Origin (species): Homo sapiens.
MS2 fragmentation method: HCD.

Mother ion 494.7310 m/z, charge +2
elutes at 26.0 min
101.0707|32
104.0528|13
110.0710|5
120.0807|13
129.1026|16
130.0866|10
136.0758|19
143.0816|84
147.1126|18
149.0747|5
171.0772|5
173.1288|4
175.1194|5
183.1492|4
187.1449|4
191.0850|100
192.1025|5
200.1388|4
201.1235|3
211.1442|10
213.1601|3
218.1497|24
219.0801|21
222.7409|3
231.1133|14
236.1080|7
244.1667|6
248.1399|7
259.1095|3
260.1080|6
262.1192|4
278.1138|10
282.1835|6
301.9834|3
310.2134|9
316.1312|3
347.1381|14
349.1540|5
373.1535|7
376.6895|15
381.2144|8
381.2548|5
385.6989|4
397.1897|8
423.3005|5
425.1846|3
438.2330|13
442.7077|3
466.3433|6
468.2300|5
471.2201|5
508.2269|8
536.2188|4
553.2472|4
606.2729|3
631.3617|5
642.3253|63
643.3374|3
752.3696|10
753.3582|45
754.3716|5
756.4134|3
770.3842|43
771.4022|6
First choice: SMQFGGYAK (firm)
PTMs: none
Molecular formula: C44H65N11O13S
Share of listed intensity explained: 62%
Bond coverage: 6 of 8
From protein: Heme-binding protein 1 (HEBP1, Q9NRV9)
Position in protein: 132-140
Species: Homo sapiens
Observed mass: 987.447 Da
Order not fixed by the main ion series: S1-M2, F4-G5
Fragment assignments: 147.1126 [y1+ +K]; 218.1497 [y2+ +A]; 381.2144 [y3+ +Y]; 438.2330 [y4+ +G]; 642.3253 [y6+ +FG]; 770.3842 [y7+ +Q]; 385.6989 [y7++]; 219.0801 [b2+ +SM]; 347.1381 [b3+ +Q]; 129.1026 [y1-H2O+]; 130.0866 [y1-NH3+]; 200.1388 [y2-H2O+]; 201.1235 [y2-NH3+]; 753.3582 [y7-NH3+]; 442.7077 [y8-NH3++]; 191.0850 [a2+]; 260.1080 [int. MQ]; 262.1192 [int. FGG]; 278.1138 [int. GGY]; 349.1540 [int. GGYA]; 425.1846 [int. FGGY]; 101.0707 [immonium Q]; 104.0528 [immonium M]; 120.0807 [immonium F]; 136.0758 [immonium Y]